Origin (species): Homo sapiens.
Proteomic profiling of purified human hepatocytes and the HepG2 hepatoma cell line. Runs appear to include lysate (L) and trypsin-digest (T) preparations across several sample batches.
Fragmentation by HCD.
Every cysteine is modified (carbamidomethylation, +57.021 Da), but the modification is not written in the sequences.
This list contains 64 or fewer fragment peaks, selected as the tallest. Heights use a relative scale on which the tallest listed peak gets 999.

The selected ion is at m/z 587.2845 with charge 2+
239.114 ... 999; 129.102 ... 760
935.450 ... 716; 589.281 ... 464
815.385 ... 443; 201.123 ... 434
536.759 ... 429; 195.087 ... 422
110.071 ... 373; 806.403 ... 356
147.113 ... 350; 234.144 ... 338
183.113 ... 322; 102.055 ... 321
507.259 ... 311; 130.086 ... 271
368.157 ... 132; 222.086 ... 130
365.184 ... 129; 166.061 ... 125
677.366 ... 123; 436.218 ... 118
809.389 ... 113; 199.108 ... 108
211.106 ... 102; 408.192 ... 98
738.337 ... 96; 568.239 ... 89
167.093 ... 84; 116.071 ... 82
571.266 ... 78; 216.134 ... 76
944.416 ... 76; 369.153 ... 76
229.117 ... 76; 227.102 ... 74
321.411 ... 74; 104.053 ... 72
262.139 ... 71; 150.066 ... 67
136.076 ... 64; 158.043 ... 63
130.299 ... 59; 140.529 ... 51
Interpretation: THEEAVAAMSK 0.99
Intensity explained: 63%
Protein match: Heterogeneous nuclear ribonucleoprotein F (HNRNPF, P52597)
Protein positions: 337-347
Taxon: Homo sapiens
Order taken from the database: none
Ion assignments: {"imm. E": 102.055, "imm. M": 104.053, "imm. H": 110.071, "y1-H2O+": 129.102, "y1-NH3+": 130.086, "y1+": 147.113, "y2-H2O+": 216.134, "y2+": 234.144, "b2+": 239.114, "y3+": 365.184, "b3+": 368.157, "y4+": 436.218, "y5+": 507.259, "y10++": 536.759, "b5+": 568.239, "y7+": 677.366, "b7+": 738.337, "y8+": 806.403, "b8+": 809.389, "y9+": 935.450}